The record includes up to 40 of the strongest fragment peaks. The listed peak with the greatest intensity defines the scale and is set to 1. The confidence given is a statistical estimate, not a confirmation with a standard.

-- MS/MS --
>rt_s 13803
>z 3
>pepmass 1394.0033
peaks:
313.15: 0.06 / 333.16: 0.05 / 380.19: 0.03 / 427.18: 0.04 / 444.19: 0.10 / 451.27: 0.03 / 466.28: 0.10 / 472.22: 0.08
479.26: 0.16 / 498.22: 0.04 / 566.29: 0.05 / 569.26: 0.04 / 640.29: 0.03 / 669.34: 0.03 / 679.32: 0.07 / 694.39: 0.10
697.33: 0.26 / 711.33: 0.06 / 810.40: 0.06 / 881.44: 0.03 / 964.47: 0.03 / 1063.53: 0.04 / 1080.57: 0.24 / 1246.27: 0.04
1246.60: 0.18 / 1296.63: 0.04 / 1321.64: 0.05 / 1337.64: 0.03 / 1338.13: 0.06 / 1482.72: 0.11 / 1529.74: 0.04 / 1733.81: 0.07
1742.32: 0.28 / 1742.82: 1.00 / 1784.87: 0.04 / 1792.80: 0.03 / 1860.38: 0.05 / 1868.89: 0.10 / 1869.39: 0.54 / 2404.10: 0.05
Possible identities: {"MSPQPGVPAEEAAAAVAAESSTGTWTTVWTDGLTDLDRYK": "60%", "something unlisted": "40%"}
Observed mass: 4178.988 Da
Annotation: internal-SPQ 313.15, internal-PQPG 380.19, internal-PAEE 427.18, b4 444.19, y3 466.28, internal-PQPGV 479.26, internal-PAEEA 498.22, internal-PAEEAA 569.26, a7 669.34, b7-H2O 679.32, y5 694.39, b7 697.33, y9-NH3 1063.53, y9 1080.57, y11 1296.63, y24++ 1337.64, y24++ M+1 1338.13, y12 1482.72, y33-NH3++ 1733.81, y33++ 1742.32, y33++ M+1 1742.82, y36-NH3++ 1860.38, y36++ 1868.89

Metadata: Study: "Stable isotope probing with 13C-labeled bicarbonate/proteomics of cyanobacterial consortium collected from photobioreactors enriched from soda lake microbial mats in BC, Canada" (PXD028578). The sample originates from Phormidium sp. OSCR. Sample conditions: material: cell pellet; treatment: 13C-bicarbonate (2% 13C); setting: stirred photobioreactor, 16:8 h light:dark. Digest: trypsin. Run on Q Exactive, fragmented with HCD.